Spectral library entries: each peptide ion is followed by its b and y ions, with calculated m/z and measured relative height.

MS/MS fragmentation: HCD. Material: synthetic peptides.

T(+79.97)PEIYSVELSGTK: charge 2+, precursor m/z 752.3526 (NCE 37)
147.113 (40) (y1+);
248.160 (15) (y2+);
279.074 (12) (b2+);
305.182 (30) (y3+);
392.214 (70) (y4+);
505.298 (48) (y5+);
521.201 (9) (b4+);
634.341 (41) (y6+);
733.409 (28) (y7+);
820.441 (63) (y8+);
983.504 (100) (y9+);
1096.589 (79) (y10+);
1225.631 (18) (y11+);
1322.684 (12) (y12+)

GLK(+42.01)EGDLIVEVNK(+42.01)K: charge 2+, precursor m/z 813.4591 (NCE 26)
147.113 (7) (y1+);
171.113 (10) (b2+);
317.218 (13) (y2+);
341.218 (93) (b3+);
431.261 (54) (y3+);
470.261 (25) (b4+);
527.282 (6) (b5+);
530.330 (34) (y4+);
642.309 (11) (b6+);
659.372 (64) (y5+);
728.406 (57) (y12++);
755.393 (25) (b7+);
758.441 (100) (y6+);
784.948 (2) (y13++);
868.477 (20) (b8+);
871.525 (67) (y7+);
967.546 (11) (b9+);
984.609 (34) (y8+);
1096.589 (6) (b10+);
1099.636 (19) (y9+);
1156.657 (95) (y10+);
1195.657 (4) (b11+);
1285.700 (88) (y11+);
1309.700 (2) (b12+);
1455.805 (7) (y12+);
1479.805 (2) (b13+)

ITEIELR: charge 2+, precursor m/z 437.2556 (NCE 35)
175.119 (20) (y1+);
215.139 (18) (b2+);
288.203 (44) (y2+);
344.182 (4) (b3+);
417.246 (15) (y3+);
530.330 (44) (y4+);
659.372 (78) (y5+);
760.420 (100) (y6+)